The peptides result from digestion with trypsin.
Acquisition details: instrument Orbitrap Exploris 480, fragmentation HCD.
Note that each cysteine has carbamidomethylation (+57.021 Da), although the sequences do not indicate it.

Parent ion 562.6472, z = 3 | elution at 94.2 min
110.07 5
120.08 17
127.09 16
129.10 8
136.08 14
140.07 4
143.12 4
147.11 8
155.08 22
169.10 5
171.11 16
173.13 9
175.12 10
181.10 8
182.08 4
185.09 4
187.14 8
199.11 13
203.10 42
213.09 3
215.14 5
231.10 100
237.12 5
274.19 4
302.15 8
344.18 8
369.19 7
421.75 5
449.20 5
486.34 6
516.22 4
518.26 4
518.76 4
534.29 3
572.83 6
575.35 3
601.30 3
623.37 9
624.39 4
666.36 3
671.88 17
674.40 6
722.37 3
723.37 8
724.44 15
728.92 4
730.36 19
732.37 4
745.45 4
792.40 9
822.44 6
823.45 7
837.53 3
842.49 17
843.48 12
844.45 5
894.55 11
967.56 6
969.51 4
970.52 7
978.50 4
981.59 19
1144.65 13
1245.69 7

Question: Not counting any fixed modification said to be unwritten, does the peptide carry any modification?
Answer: No modifications to list.

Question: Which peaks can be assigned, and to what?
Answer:
110.07: imm(H)
136.08: imm(Y)
143.12: GL-CO internal
171.11: GL internal
175.12: y1
181.10: PT-H2O internal
187.14: LT-CO internal
199.11: PT internal
203.10: a2
213.09: b2-H2O
215.14: LT internal
231.10: b2
274.19: y2
344.18: b3
449.20: PTYS internal
486.34: y4
572.83: y10^2
671.88: y12^2
724.44: y6
837.53: y7
894.55: y8
981.59: y9
1144.65: y10
1245.69: y11

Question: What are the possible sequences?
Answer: TELPTYSGLTHLVVR - 99%

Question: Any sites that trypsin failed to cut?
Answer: No site was missed.

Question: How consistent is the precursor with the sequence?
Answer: Since the calculated m/z is 562.6455, the error works out to +2.9 ppm.

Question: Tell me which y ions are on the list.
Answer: y1, y2, y4, y6, y7, y8, y9, y10, y11 and y12.